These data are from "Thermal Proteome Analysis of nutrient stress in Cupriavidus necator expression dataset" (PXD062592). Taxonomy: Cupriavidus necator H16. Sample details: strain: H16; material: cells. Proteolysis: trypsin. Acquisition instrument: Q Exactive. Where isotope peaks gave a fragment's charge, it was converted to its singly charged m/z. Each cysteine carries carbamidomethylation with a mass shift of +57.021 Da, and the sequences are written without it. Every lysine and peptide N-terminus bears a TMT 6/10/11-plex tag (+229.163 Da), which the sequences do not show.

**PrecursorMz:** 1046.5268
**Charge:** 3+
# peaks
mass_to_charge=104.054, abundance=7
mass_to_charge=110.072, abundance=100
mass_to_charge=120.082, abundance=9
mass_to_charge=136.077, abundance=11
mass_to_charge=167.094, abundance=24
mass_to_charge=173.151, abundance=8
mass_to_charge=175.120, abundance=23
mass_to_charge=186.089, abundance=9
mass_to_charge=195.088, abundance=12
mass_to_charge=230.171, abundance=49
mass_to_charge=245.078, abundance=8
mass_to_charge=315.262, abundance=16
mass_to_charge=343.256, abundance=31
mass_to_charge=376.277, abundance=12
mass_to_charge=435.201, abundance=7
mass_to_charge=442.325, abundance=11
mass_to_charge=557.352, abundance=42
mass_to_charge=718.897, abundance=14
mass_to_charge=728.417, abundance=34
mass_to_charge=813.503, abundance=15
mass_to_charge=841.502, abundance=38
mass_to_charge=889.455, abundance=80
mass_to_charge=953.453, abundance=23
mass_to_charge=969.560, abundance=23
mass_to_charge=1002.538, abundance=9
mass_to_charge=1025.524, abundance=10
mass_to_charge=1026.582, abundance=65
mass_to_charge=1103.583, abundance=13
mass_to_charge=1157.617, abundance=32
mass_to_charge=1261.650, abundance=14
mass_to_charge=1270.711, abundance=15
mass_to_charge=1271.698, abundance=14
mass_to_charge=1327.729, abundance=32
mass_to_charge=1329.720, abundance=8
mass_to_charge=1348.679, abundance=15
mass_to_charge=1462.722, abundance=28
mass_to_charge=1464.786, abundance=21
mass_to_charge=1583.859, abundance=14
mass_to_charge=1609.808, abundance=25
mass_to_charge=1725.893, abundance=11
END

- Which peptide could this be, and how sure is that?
  LVDNGIQGMLGHFNSGTTIPASM(ox)VYNR
Reliability: 0.99
Other contenders: none close

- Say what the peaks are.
  * 175.120 = y1
* 953.453 = y8
* 343.256 = b1
* 442.325 = b2
* 557.352 = b3
* 728.417 = b5
* 841.502 = b6
* 969.560 = b7
* 1026.582 = b8
* 1157.617 = b9
* 1270.711 = b10
* 1327.729 = b11
* 1464.786 = b12
* 1725.893 = b14
* 435.201 = y3-17
* 889.455 = y8-64
* 1002.538 = y9-64
* 1103.583 = y10-64
* 1261.650 = y12-64
* 1609.808 = y15-64
* 315.262 = a1
* 813.503 = a6
* 167.094 = int GH-28
* 186.089 = int QG
* 195.088 = int GH
* 104.054 = M immonium
* 110.072 = H immonium
* 120.082 = F immonium
* 136.077 = Y immonium
* 230.171 = intact tag